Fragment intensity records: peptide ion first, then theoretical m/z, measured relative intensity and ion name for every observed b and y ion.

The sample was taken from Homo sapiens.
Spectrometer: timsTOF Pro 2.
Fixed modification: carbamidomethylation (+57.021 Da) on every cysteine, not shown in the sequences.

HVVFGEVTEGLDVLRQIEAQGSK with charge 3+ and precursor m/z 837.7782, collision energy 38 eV
237.135 <89> (b_2);
336.203 <67> (b_3);
419.225 <64> (y_4);
483.271 <69> (b_4);
490.262 <63> (y_5);
540.293 <50> (b_5);
619.305 <50> (y_6);
672.367 <73> (y_12++);
691.851 <69> (b_13++);
757.420 <93> (y_14++);
768.404 <7> (b_7);
860.447 <48> (y_8);
998.494 <66> (b_9);
1015.032 <73> (y_19++);
1088.566 <58> (y_20++);
1138.100 <84> (y_21++);
1139.595 <100> (b_21++);
1187.634 <40> (y_22++)

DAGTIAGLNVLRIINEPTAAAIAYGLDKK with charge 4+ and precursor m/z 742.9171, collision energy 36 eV
244.093 <28> (b_3);
275.208 <16> (y_2);
345.140 <100> (b_4);
362.205 <11> (y_6++);
390.235 <19> (y_3);
397.724 <5> (y_7++);
454.266 <13> (y_8++);
458.225 <16> (b_5);
489.785 <16> (y_9++);
503.319 <17> (y_4);
525.303 <10> (y_10++);
529.262 <28> (b_6);
560.340 <31> (y_5);
560.822 <10> (y_11++);
586.283 <12> (b_7);
591.336 <21> (b_12++);
611.346 <12> (y_12++);
659.872 <64> (y_13++);
699.367 <6> (b_8);
704.420 <10> (b_14++);
723.404 <21> (y_6);
724.393 <22> (y_14++);
761.441 <10> (b_15++);
781.415 <15> (y_15++);
794.441 <83> (y_7);
813.410 <7> (b_9);
825.962 <12> (b_16++);
837.957 <5> (y_16++);
894.499 <12> (y_17++);
907.525 <47> (y_8);
912.479 <6> (b_10);
925.013 <9> (b_18++);
960.531 <7> (b_19++);
972.549 <24> (y_18++);
978.562 <53> (y_9);
996.050 <6> (b_20++);
1025.563 <5> (b_11);
1029.091 <8> (y_19++);
1031.568 <16> (b_21++);
1049.599 <28> (y_10);
1078.625 <19> (y_20++);
1088.110 <7> (b_22++);
1120.636 <23> (y_11);
1123.629 <12> (b_23++);
1135.647 <21> (y_21++);
1181.664 <6> (b_12);
1192.189 <11> (y_22++);
1220.700 <11> (y_23++);
1221.684 <24> (y_12);
1233.671 <7> (b_25++);
1256.218 <6> (y_24++);
1294.748 <4> (b_13);
1312.760 <8> (y_25++);
1318.737 <18> (y_13);
1391.795 <6> (y_27++);
1407.832 <6> (b_14);
1447.779 <4> (y_14);
1561.822 <7> (y_15);
1674.906 <6> (y_16)

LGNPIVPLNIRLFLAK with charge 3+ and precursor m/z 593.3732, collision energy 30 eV
285.156 <33> (b_3);
331.234 <25> (y_3);
382.208 <34> (b_4);
544.353 <23> (y_9++);
591.386 <24> (y_5);
592.879 <100> (y_10++);
594.361 <15> (b_6);
594.367 <27> (b_11++);
642.414 <34> (y_11++);
698.956 <25> (y_12++);
747.482 <61> (y_13++);
747.488 <95> (y_6);
804.503 <18> (y_14++);
833.014 <47> (y_15++);
860.572 <12> (y_7);
974.615 <14> (y_8);
1087.699 <6> (y_9);
1184.751 <21> (y_10);
1187.726 <15> (b_11);
1283.820 <16> (y_11)

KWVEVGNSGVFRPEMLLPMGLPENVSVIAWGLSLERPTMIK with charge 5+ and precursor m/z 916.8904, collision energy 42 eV
315.182 <38> (b_2);
391.237 <77> (y_3);
537.802 <41> (y_9++);
543.293 <34> (b_4);
680.362 <90> (b_12++);
699.382 <42> (b_6);
715.895 <51> (y_12++);
745.439 <42> (y_6);
751.413 <100> (y_13++);
813.425 <48> (b_7);
857.490 <77> (y_15++);
858.930 <55> (b_15++);
901.006 <85> (y_16++);
915.472 <94> (b_16++);
950.540 <61> (y_17++);
972.014 <44> (b_17++);
987.566 <71> (y_8);
1007.561 <62> (y_18++);
1020.540 <23> (b_18++);
1072.083 <38> (y_19++);
1074.598 <82> (y_9);
1114.571 <68> (b_20++);
1120.609 <63> (y_20++);
1171.113 <74> (b_21++);
1203.616 <35> (b_11);
1284.161 <54> (b_23++);
1319.708 <43> (y_24++);
1430.782 <25> (y_12);
1501.820 <45> (y_13)

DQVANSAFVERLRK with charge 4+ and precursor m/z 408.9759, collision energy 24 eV
244.093 <48> (b_2);
351.224 <23> (y_5++);
400.759 <29> (y_6++);
474.293 <76> (y_7++);
509.811 <69> (y_8++);
528.241 <17> (b_5);
553.327 <100> (y_9++);
610.349 <35> (y_10++);
615.273 <56> (b_6);
645.867 <53> (y_11++)

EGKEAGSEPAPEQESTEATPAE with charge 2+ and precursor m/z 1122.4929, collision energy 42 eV
316.150 <100> (y_3);
659.299 <62> (b_7);
718.325 <51> (y_7);
788.342 <46> (b_8);
1062.459 <47> (y_10)

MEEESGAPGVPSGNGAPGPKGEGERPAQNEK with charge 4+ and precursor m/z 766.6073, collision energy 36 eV
390.133 <24> (b_3);
606.208 <73> (b_5);
663.229 <53> (b_6);
686.347 <43> (y_6);
720.365 <64> (y_13++);
734.266 <100> (b_7);
797.403 <46> (y_15++);
832.921 <49> (y_16++);
888.340 <16> (b_9);
918.453 <46> (y_18++);
946.964 <47> (y_19++);
987.409 <23> (b_10);
990.480 <38> (y_20++);
1039.006 <69> (y_21++);
1165.578 <43> (y_24++);
1214.576 <7> (y_11);
1228.515 <32> (b_13);
1496.745 <39> (y_14);
1593.798 <22> (y_15)